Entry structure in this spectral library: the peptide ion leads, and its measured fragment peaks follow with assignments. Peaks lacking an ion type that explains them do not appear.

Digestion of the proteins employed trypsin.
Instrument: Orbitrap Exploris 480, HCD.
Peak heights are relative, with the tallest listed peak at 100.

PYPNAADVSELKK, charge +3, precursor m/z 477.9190
1) (1074.580, 14) [y10]
2) (960.532, 17) [y9]
3) (889.497, 17) [y8]
4) (818.463, 40) [y7]
5) (729.320, 26) [b7]
6) (703.434, 22) [y6]
7) (667.849, 7) [y12++]
8) (604.366, 55) [y5]
9) (586.318, 45) [y11++]
10) (577.811, 7) [y11-NH3++]
11) (543.255, 37) [b5]
12) (517.335, 8) [y4]
13) (472.218, 18) [b4]
14) (388.291, 11) [y3]
15) (354.177, 6) [internal PNAA]
16) (283.140, 27) [internal PNA]
17) (275.207, 13) [y2]
18) (261.123, 30) [b2]
19) (243.133, 8) [internal EL]
20) (242.186, 10) [internal LK]
21) (233.128, 100) [a2]
22) (215.139, 9) [internal EL-CO]
23) (212.103, 29) [internal PN]
24) (187.108, 9) [internal VS]
25) (187.072, 6) [internal AD]
26) (147.113, 51) [y1]
27) (136.076, 29) [imm(Y)]
28) (130.086, 20) [y1-NH3]
29) (129.102, 63) [y1-H2O]
Assignment confidence: 0.99